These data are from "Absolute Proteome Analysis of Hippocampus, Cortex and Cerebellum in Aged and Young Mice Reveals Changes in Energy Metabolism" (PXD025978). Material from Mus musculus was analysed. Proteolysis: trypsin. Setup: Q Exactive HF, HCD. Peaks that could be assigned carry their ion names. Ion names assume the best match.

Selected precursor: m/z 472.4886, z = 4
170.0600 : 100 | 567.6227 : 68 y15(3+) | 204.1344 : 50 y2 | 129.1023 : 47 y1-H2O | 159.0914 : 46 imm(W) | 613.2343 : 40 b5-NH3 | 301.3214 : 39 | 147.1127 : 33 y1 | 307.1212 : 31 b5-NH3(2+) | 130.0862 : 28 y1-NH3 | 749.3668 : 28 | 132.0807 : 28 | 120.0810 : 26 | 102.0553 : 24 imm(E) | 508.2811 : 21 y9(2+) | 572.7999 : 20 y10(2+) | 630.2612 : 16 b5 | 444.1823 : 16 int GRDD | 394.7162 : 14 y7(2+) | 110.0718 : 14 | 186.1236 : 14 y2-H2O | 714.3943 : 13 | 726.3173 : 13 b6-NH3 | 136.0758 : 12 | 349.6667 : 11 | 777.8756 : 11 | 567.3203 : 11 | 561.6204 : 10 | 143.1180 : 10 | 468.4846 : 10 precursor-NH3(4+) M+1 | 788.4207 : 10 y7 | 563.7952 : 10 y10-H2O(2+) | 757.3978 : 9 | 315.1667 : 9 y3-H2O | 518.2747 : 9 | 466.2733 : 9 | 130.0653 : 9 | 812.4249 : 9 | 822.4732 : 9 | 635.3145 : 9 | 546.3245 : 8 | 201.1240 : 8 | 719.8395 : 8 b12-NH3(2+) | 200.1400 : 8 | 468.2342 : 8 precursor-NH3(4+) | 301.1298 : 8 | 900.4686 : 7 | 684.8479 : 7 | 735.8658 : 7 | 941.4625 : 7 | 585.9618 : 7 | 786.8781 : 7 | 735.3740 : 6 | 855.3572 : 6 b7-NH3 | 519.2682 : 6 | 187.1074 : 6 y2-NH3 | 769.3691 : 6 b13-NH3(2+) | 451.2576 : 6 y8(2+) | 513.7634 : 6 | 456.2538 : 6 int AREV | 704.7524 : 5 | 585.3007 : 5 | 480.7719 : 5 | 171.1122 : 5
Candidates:
1) WGRDDIENIAREVEGK	99%
Monoisotopic mass: 1885.9282 Da | Matched intensity: 53% | Bonds covered: 8 of 15 | Protein match: SWI/SNF-related matrix-associated actin-dependent regulator of chromatin subfamily A member 5 (Smarca5, Q91ZW3) | Location: 859-874 | Precursor neutral mass: 1885.925 Da | Residues whose order the peaks leave open: G2-D5, A10-E14